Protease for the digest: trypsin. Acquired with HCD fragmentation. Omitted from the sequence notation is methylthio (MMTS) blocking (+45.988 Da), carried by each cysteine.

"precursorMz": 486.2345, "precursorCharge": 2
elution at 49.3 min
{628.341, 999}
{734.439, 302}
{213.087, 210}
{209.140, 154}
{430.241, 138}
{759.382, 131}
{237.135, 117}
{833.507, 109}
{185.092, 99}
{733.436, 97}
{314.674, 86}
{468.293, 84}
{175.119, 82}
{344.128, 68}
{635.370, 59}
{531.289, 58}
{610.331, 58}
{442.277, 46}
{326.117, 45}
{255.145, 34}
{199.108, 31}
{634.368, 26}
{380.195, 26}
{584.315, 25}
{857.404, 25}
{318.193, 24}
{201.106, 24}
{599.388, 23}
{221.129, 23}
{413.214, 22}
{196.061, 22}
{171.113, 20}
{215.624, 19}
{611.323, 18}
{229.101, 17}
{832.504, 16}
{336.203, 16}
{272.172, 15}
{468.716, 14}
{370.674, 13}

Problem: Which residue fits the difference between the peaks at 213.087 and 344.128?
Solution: The difference is 131.041, which corresponds to methionine (M), residue mass 131.040.

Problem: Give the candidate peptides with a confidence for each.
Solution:
  DPMPTPASR - 0.99

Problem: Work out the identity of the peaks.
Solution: 175.119 y_1 +R | 430.241 y_4 +PAS | 215.624 y_4(2+) | 531.289 y_5 +T | 628.341 y_6 +P | 314.674 y_6(2+) | 759.382 y_7 +M | 380.195 y_7(2+) | 213.087 b_2 +DP | 344.128 b_3 +M | 413.214 y_4-17 | 610.331 y_6-18 | 326.117 b_3-18 | 185.092 a_2 | 171.113 int PT-28 | 199.108 int PT | 201.106 int PM-28 | 229.101 int PM
Looks chimeric with: HVVFIAQR [z=2] - 237.135 b_2 | 336.203 b_3 | 634.368 y_5 | 733.436 y_6 | 832.504 y_7